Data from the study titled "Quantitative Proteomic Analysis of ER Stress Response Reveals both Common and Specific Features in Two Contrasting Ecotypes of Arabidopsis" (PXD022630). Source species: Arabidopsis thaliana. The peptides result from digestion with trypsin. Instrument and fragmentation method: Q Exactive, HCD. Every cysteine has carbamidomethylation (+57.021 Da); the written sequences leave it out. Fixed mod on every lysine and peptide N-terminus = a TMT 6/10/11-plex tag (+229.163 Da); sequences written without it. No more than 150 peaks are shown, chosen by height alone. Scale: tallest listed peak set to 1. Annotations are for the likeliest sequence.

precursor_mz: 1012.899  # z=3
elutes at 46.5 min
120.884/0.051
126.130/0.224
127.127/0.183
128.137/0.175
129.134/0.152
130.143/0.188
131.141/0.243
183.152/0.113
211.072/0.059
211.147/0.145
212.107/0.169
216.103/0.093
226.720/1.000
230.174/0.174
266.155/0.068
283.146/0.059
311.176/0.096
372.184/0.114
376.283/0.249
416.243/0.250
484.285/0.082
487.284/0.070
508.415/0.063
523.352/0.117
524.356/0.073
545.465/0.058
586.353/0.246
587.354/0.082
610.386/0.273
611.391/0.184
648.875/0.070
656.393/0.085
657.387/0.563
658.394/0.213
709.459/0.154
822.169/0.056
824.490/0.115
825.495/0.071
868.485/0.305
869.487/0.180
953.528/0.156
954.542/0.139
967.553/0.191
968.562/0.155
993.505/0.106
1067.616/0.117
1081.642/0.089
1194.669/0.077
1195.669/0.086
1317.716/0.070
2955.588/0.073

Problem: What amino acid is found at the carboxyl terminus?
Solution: K, that is, lysine.

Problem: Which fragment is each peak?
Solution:
ion	m/z
y1 +K	376.283
y2 +F	523.352
y3 +S	610.386
y4 +V	709.459
y5 +D	824.490
y6 +E	953.528
b2 +AN[+0.9840]	416.243
b3 +A	487.284
b4 +V	586.353
b5 +A	657.387
b7 +PN	868.485
b8 +V	967.553
b10 +IN	1194.669
internal-PL-CO	183.152
internal-PL	211.147
internal-PN	212.107
internal-NT	216.103
internal-APN	283.146
internal-PNV	311.176
whole tag	230.174
reporter ion	126.130
reporter ion	127.127
reporter ion	128.137
reporter ion	129.134
reporter ion	130.143
reporter ion	131.141
y2 isotope	524.356
b4 isotope	587.354
y3 isotope	611.391
b5 isotope	658.394
y5 isotope	825.495
b7 isotope	869.487
y6 isotope	954.542
b8 isotope	968.562
b10 isotope	1195.669

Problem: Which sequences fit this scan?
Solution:
1. AN[+0.9840]AVAPNVINTPLSQSYLEDVSFK (98%)

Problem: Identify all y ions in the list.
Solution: y1, y2, y3, y4, y5 and y6.